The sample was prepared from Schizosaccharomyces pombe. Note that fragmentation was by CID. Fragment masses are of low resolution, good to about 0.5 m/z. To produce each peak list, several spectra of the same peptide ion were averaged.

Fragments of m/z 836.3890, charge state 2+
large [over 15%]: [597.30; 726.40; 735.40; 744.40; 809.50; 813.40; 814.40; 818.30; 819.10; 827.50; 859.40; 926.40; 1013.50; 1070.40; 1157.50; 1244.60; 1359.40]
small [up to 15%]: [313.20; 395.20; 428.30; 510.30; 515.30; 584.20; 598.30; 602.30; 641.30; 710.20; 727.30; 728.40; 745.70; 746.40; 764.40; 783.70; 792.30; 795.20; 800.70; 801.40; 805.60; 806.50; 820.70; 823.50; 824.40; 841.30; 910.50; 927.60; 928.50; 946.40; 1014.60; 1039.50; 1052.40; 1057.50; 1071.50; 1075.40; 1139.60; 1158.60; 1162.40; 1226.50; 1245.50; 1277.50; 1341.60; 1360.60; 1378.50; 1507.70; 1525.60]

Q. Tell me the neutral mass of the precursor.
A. 1670.763 Da, i.e. (m/z − 1.00728) × 2.

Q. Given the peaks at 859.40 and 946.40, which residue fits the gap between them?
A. Peak-to-peak difference 87.00; matches serine (S), residue mass 87.03.

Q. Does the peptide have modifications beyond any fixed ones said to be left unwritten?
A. The answer is no.

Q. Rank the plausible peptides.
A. ALQDSSGSLSESDTFK, 0.99

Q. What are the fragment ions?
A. 313.20 b(3)+; 395.20 y(3)+; 428.30 b(4)+; 510.30 y(4)+; 515.30 b(5)+; 584.20 b(6)-H2O+; 597.30 y(5)+; 598.30 y(5)+ 13C; 602.30 b(6)+; 641.30 b(7)-H2O+; 726.40 y(6)+; 727.30 y(6)+ 13C; 735.40 y(14)-H2O++; 744.40 y(14)++; 746.40 b(8)+; 813.40 y(7)+; 814.40 y(7)+ 13C; 827.50 precursor-H2O++; 841.30 b(9)-H2O+; 859.40 b(9)+; 926.40 y(8)+; 927.60 y(8)+ 13C; 946.40 b(10)+; 1013.50 y(9)+; 1014.60 y(9)+ 13C; 1052.40 y(10)-H2O+; 1057.50 b(11)-H2O+; 1070.40 y(10)+; 1071.50 y(10)+ 13C; 1075.40 b(11)+; 1139.60 y(11)-H2O+; 1157.50 y(11)+; 1158.60 y(11)+ 13C; 1162.40 b(12)+; 1226.50 y(12)-H2O+; 1244.60 y(12)+; 1245.50 y(12)+ 13C; 1277.50 b(13)+; 1341.60 y(13)-H2O+; 1378.50 b(14)+; 1507.70 b(15)-H2O+; 1525.60 b(15)+